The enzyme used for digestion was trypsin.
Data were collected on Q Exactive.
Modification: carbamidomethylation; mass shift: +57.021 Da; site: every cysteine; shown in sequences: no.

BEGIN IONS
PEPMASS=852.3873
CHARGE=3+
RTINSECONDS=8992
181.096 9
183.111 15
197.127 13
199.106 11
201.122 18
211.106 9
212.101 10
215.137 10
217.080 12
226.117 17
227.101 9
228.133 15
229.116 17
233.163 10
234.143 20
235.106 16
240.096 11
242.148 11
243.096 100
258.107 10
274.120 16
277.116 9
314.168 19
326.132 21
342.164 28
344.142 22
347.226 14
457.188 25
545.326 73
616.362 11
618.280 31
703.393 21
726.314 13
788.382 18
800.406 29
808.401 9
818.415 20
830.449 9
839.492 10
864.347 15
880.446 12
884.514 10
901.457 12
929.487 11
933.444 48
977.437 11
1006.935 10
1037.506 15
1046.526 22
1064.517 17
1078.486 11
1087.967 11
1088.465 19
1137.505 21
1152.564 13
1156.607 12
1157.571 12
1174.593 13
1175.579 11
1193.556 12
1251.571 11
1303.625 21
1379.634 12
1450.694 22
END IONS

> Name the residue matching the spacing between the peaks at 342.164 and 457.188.
Subtraction gives 115.024, which matches the residue mass of aspartate (D) (115.027).

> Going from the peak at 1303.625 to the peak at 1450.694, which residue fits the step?
Difference 147.069, in line with phenylalanine (F) (residue mass 147.068).

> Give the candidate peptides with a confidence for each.
1. (ac)-AEVDFGDSELFEQLDDSAPTLSK	90%

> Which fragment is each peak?
int(PT-H2O) (181.096) | int(LS-H2O) (183.111) | int(TL-H2O) (197.127) | int(PT) (199.106) | int(LS) (201.122) | int(EV-H2O) (211.106) | int(TL) (215.137) | int(SE) (217.080) | int(EV) (229.116) | y_2 (234.143) | int(EQ-H2O) (240.096) | int(QL) (242.148) | b_2 (243.096) | int(EQ) (258.107) | int(FE) (277.116) | a_3 (314.168) | int(EVD-H2O) (326.132) | b_3 (342.164) | int(EVD) (344.142) | y_3 (347.226) | b_4 (457.188) | y_5 (545.326) | y_6 (616.362) | y_7 (703.393) | y_8-H2O (800.406) | y_8 (818.415) | y_9 (933.444) | y_10 (1046.526) | y_11 (1174.593) | y_12 (1303.625) | y_13 (1450.694)

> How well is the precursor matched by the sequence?
With a calculated m/z of 852.3939, the error comes to -7.7 ppm.

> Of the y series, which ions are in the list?
y2, y3, y5, y6, y7, y8, y9, y10, y11, y12 and y13.

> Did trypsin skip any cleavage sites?
No, none.